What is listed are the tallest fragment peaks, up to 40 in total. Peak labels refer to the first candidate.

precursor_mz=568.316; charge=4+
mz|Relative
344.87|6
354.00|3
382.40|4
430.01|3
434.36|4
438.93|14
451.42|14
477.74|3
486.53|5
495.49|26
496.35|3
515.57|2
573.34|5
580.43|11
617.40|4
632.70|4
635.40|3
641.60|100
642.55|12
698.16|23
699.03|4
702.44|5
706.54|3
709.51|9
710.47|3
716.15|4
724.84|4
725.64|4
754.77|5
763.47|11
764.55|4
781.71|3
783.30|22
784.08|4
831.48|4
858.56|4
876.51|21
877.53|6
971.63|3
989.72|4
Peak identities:
ion	m/z
b7^2	438.93
y1	451.42
b8^2	495.49
y2	580.43
b4-H2O	617.40
b4	635.40
y8^2	641.60
y9^2	698.16
b5	706.54
y3	709.51
y3 13C	710.47
b6	763.47
b6 13C	764.55
b13^2	781.71
y11^2	783.30
b7-H2O	858.56
b7	876.51
b7 13C	877.53
b8-H2O	971.63
b8	989.72
Proposed sequence: [iTRAQ8plex]-EGGSAGLIPSQFLEEK[iTRAQ8plex] - 99%
Chemical formula: C87[13C]14H164N24[15N]2O32; Protein match: Protein associated with LIN7 2, MAGUK p55 family member (Pals2, B5DFE0); Protein positions: 293-308; Measured neutral mass: 2269.235 Da; Stretches of unproven order: E1-S4, P9-L13

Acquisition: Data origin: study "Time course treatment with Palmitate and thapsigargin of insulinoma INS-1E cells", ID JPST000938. Taxon: Rattus rattus. The proteins had been digested by trypsin. Fragmentation: CID; instrument: LTQ Orbitrap Velos. Fragment masses are of low resolution, good to about 0.5 m/z.